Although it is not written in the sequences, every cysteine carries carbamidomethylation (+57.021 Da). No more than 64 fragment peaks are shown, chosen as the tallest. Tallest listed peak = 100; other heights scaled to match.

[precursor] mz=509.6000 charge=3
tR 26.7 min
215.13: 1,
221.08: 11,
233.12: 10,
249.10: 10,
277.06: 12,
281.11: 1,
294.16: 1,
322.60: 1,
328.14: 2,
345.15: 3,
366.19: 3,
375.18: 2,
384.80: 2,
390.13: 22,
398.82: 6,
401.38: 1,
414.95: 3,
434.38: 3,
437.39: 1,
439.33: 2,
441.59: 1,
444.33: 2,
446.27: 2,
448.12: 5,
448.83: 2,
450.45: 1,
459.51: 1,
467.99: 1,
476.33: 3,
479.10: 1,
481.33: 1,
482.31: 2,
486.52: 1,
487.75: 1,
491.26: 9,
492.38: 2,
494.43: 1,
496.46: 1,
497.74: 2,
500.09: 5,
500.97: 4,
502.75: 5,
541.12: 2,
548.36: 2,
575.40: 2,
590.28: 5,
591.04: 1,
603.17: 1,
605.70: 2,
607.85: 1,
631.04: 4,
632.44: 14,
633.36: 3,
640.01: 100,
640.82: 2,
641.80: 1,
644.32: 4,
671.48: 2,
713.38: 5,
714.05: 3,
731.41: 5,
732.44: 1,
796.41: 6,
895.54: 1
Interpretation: TFVRYEVGEGIEK
P(correct): 0.99
Molecular formula: C69H107N17O22
Theoretical neutral mass: 1525.7777 Da
Mass error: +0.3 ppm
Cleavages seen: 5 of 12
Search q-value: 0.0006
Species: Bacillus subtilis
Precursor neutral mass: 1525.778 Da
Peak identities:
a2: 221.08
b2: 249.10
y7(2+): 366.19
b6-H2O(2+) or b6-NH3(2+): 390.13
b6(2+): 398.82
y4: 446.27
y10(2+): 590.28
y6: 632.44
y6 13C: 633.36
y11(2+): 640.01
y7: 731.41
y7 13C: 732.44
b6: 796.41

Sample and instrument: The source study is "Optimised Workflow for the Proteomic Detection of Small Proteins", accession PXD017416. This sample is of Bacillus subtilis subsp. subtilis str. 168 origin. Sample details: strain: 168 trp+; material: cells (intracellular proteins); extract: Lys-C digest; method: LTQ Orbitrap Elite, CID. Tandem mass spectra were obtained by CID. Fragment masses are of low resolution, good to about 0.5 m/z.